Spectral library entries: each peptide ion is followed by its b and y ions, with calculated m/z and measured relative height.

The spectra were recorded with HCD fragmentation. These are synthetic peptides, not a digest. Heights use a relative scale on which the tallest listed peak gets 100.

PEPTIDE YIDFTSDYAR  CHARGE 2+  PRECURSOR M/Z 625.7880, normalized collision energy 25
277.155 19 b2
392.182 16 b3
409.219 3 y3
524.246 3 y4
539.250 1 b4
544.256 2 y9^2+
611.278 13 y5
640.298 1 b5
712.326 22 y6
859.394 19 y7
974.421 100 y8
1087.505 6 y9

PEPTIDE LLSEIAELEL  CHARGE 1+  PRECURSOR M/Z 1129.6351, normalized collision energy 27
227.175 9 b2
261.145 4 y2
314.207 6 b3
443.250 53 b4
556.334 31 b5
574.308 6 y5
627.371 32 b6
756.414 100 b7
869.498 36 b8
998.540 28 b9

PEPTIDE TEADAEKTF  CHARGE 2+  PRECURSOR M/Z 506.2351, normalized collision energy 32
166.086 12 y1
231.098 100 b2
267.134 10 y2
302.135 9 b3
395.229 29 y3
417.162 4 b4
488.199 2 b5
524.271 13 y4
595.309 19 y5
710.336 21 y6
745.336 3 b7
781.373 56 y7
846.384 3 b8
910.415 4 y8

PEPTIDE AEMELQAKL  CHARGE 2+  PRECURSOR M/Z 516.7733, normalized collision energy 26
132.102 8 y1
201.087 69 b2
260.197 10 y2
331.234 12 y3
332.127 8 b3
416.733 22 y7^2+
459.293 12 y4
461.170 9 b4
481.255 3 y8^2+
572.377 27 y5
574.254 6 b5
701.419 34 y6
702.313 3 b6
773.350 8 b7
832.460 100 y7
901.445 2 b8
961.502 4 y8